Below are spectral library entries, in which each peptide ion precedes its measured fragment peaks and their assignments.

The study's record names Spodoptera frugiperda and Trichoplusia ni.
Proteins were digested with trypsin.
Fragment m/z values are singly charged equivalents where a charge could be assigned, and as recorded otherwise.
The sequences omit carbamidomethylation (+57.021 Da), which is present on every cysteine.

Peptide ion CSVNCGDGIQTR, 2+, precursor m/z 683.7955
(133.043 3.7) (a1)
(147.396 12.9)
(147.418 9.6)
(147.434 3.6)
(147.451 2.8)
(149.045 7.1)
(157.061 3.7)
(180.821 3.0)
(220.075 16.1) (a2)
(221.085 23.8)
(225.043 18.6)
(230.059 15.6) (b2-H2O)
(239.096 24.1)
(248.070 23.5) (b2)
(273.020 3.3)
(276.165 4.6) (y2)
(285.008 5.3)
(299.062 16.9)
(329.129 29.2) (b3-H2O)
(341.019 33.7)
(347.140 7.5) (b3)
(355.070 78.2)
(359.029 96.4)
(404.224 11.9) (y3)
(414.951 3.8)
(415.038 6.5)
(418.999 6.3)
(429.089 100.0)
(461.183 5.9) (b4)
(574.332 28.5) (y5)
(619.285 13.7)
(689.356 6.1) (y6)
(746.379 54.6) (y7)
(906.411 54.8) (y8)
(1003.432 6.1) (y9-NH3)
(1020.450 86.5) (y9)
(1031.417 4.7)
(1089.628 4.1)
(1119.521 29.8) (y10)
(1206.553 5.5) (y11)
Confidence in the match: 99%

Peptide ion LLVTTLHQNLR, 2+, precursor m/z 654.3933
(121.952 2.7)
(129.102 4.8)
(136.076 4.7)
(136.569 3.5)
(142.687 3.1)
(145.366 3.0)
(147.112 4.5)
(159.092 5.5)
(166.086 4.4)
(174.626 3.6)
(178.211 13.5)
(199.181 34.6) (a2)
(215.139 7.4) (internal TL)
(227.176 46.2) (b2)
(228.133 3.7) (internal NL)
(247.114 4.3)
(249.160 5.9)
(251.150 4.3) (internal LH)
(262.132 3.3)
(281.460 3.7)
(284.156 3.5)
(337.359 3.9)
(360.025 15.6)
(441.247 5.6) (y7 2+)
(491.774 20.1) (y8 2+)
(530.307 17.9) (y4)
(667.362 43.1) (y5)
(780.447 16.8) (y6)
(878.404 7.4)
(881.500 35.0) (y7)
(978.498 5.2)
(982.543 87.3) (y8)
(1057.578 8.3)
(1081.611 100.0) (y9)
Confidence in the match: 99%

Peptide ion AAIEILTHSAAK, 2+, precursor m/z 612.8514
(123.131 3.4)
(129.102 15.0) (y1-H2O)
(130.086 3.7) (y1-NH3)
(136.076 7.1)
(147.113 9.4) (y1)
(149.045 4.6)
(152.951 3.3)
(153.103 27.6)
(173.056 15.7)
(199.180 5.7)
(201.107 34.2)
(203.101 4.3)
(215.139 7.7)
(222.087 3.9)
(226.158 4.2)
(228.210 4.1)
(229.101 7.9)
(239.094 5.2)
(243.135 14.8)
(256.165 7.5) (b3)
(282.700 4.2)
(286.140 4.7)
(299.062 15.5)
(301.057 4.7)
(355.069 37.3)
(356.068 38.4)
(356.146 13.8)
(357.068 100.0)
(376.220 5.1) (y4)
(385.209 19.1) (b4)
(417.037 6.5)
(446.271 8.3)
(485.267 4.6) (y9 2+)
(526.310 5.7)
(526.805 6.4)
(541.813 6.1) (y10 2+)
(582.315 6.0)
(583.331 22.9)
(616.339 13.4)
(727.406 45.3) (y7)
(741.982 5.3)
(832.413 6.7)
(840.495 27.8) (y8)
(938.513 25.0)
(969.531 39.7) (y9)
(995.475 28.0)
(1224.681 23.2)
Confidence in the match: 99%

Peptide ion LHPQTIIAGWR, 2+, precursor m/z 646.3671
(120.081 1.1)
(129.102 1.1)
(136.076 1.1)
(147.113 1.4)
(165.070 1.6)
(166.061 8.8)
(175.119 1.8) (y1)
(178.133 1.3)
(185.165 1.4)
(215.138 4.1) (internal TI)
(223.156 7.9) (a2)
(226.120 2.2) (internal PQ)
(228.135 1.1)
(234.124 11.3)
(251.150 25.3) (b2)
(284.125 4.8)
(302.137 2.2)
(352.675 1.3)
(454.212 2.6)
(483.240 2.3)
(513.285 1.2)
(602.338 1.5) (y5)
(715.412 1.9) (y6)
(805.396 1.4)
(816.468 10.1) (y7)
(821.399 6.4)
(868.396 1.4)
(874.419 2.2)
(892.442 4.6)
(893.433 1.5)
(944.541 3.9) (y8)
(965.469 4.3)
(1041.587 100.0) (y9)
(1080.457 1.6)
(1093.568 1.5)
Confidence in the match: 99%